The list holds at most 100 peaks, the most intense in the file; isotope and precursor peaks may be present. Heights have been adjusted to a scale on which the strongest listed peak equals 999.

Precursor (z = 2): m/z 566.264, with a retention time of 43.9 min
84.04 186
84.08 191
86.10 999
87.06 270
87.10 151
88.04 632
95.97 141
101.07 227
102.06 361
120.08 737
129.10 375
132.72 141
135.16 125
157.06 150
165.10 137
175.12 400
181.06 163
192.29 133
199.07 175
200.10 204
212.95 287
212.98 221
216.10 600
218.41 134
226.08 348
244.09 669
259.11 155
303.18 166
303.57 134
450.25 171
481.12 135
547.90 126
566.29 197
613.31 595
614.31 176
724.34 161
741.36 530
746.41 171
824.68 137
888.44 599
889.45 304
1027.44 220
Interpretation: NEFQYFQR - secure, 99%
Intensity explained: 54%
Cleavages seen: 6 of 7
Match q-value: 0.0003
Protein: Dihydrofolate reductase (DHFR, P00376)
Residues: 30-37
Species: Bos taurus
Measured neutral mass: 1130.513 Da
Assigned peaks: immonium E-H2O at 84.04; a1 at 87.06; immonium Q at 101.07; immonium E at 102.06; immonium F at 120.08; y1 at 175.12; a2 at 216.10; b2-H2O at 226.08; b2 at 244.09; y2 at 303.18; y3 at 450.25; y4 at 613.31; y4+i at 614.31; y5-NH3 at 724.34; y5 at 741.36; y6 at 888.44; y6+i at 889.45

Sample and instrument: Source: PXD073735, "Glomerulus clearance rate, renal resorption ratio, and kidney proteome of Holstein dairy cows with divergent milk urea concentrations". The sample was taken from Bos taurus. The sample: strain: German Holstein; material: kidney cortex and medulla; medium: total mixed ration, 15% crude protein. Peptides were produced with trypsin as the protease. Instrument of acquisition: Q Exactive HF.